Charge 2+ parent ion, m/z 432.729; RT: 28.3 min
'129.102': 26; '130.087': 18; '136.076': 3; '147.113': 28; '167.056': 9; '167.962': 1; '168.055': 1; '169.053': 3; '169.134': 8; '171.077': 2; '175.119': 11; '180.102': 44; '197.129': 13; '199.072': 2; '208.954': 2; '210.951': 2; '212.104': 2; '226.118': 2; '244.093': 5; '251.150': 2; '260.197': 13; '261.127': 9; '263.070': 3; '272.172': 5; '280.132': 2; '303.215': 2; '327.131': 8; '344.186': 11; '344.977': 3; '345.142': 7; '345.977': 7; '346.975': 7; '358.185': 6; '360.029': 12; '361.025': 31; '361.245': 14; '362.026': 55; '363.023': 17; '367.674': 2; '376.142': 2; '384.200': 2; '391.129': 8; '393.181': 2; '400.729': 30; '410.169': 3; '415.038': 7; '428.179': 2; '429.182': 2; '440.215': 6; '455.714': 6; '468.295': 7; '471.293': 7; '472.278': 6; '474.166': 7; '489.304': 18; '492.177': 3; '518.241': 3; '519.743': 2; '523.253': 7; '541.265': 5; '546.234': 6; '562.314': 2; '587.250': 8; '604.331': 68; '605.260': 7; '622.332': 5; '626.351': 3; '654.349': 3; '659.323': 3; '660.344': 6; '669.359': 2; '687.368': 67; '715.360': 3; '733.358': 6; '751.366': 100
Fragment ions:
m/z 129.102: y1-H2O
m/z 130.087: y1-NH3
m/z 147.113: y1
m/z 197.129: b2-CH4SO
m/z 260.197: y2
m/z 261.127: b2
m/z 327.131: internal DQT-H2O
m/z 345.142: internal DQT
m/z 361.245: y3
m/z 367.674: y6-NH3++
m/z 391.129: internal M[Oxidation]DQ
m/z 400.729: p-CH4SO++
m/z 440.215: b4-CH4SO
m/z 471.293: y4-H2O
m/z 472.278: y4-NH3
m/z 489.304: y4
m/z 492.177: internal M[Oxidation]DQT
m/z 541.265: b5-CH4SO
m/z 587.250: b5-H2O
m/z 604.331: y5
m/z 605.260: b5
m/z 654.349: b6-CH4SO
m/z 687.368: y6-CH4SO
m/z 733.358: y6-H2O
m/z 751.366: y6
Match: IM[Oxidation]DQTLK
Confidence: 99%
Matched intensity: 58%
Bonds covered: 6 of 6
Precursor neutral mass: 863.443 Da

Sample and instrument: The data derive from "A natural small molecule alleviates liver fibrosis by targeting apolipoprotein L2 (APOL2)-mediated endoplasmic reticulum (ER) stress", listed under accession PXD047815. The biological material was derived from Homo sapiens. Sample conditions: strain: LX-2; material: cell lysate; treatment: TGF-β1. Protease: trypsin. The peptide ions were fragmented by HCD; the mass spectrometer was Q Exactive.